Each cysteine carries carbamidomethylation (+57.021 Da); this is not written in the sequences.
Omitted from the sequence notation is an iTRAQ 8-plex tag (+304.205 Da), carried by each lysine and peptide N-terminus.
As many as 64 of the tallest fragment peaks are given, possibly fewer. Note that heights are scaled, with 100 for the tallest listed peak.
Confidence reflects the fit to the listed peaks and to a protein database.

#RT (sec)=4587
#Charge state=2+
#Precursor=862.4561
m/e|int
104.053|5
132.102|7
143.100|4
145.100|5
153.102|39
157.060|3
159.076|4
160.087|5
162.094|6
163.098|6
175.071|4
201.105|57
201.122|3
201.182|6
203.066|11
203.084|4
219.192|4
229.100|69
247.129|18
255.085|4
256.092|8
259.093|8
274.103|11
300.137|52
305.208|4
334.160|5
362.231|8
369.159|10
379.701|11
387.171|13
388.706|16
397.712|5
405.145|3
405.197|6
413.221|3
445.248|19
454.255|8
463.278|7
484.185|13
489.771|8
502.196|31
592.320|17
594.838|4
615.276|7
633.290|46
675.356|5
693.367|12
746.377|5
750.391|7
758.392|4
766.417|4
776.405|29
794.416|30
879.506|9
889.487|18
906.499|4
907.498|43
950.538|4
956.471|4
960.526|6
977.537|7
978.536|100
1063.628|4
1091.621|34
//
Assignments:
* 132.10 = y(1)+
* 247.13 = y(2)+
* 334.16 = y(3)+
* 405.20 = y(4)+
* 633.29 = y(6)+
* 746.38 = y(7)+
* 362.23 = b(1)+
* 463.28 = b(2)+
* 592.32 = b(3)+
* 693.37 = b(4)+
* 794.42 = b(5)+
* 907.50 = b(6)+
* 978.54 = b(7)+
* 1091.62 = b(8)+
* 615.28 = y(6)-H2O+
* 675.36 = b(4)-H2O+
* 776.41 = b(5)-H2O+
* 889.49 = b(6)-H2O+
* 960.53 = b(7)-H2O+
* 766.42 = a(5)+
* 879.51 = a(6)+
* 950.54 = a(7)+
* 1063.63 = a(8)+
* 159.08 = int AS
* 175.07 = int SD-CO
* 201.11 = int PM-CO
* 203.07 = int SD
* 203.08 = int MA
* 229.10 = int PM
* 256.09 = int ASD-H2O
* 274.10 = int ASD
* 300.14 = int PMA
* 387.17 = int PMAS
* 405.15 = int MASD
* 413.22 = int ALPM
* 502.20 = int PMASD
* 104.05 = imm M
ID: GTETTLALPMASDL
Confidence: 0.99
Modifications: only the fixed ones | Bonds covered: 12 of 13 | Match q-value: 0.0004 | Protein: Collagen alpha-1(XIV) chain (COL14A1, Q05707) | Protein positions: 436-449 | Organism: Homo sapiens | Observed mass: 1722.898 Da | Stretches of unproven order: P9-M10

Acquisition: The sample was obtained from Homo sapiens. Sample details: material: uterosacral ligament connective tissue. The peptides come from proteins digested with trypsin. Acquisition was done on Q Exactive.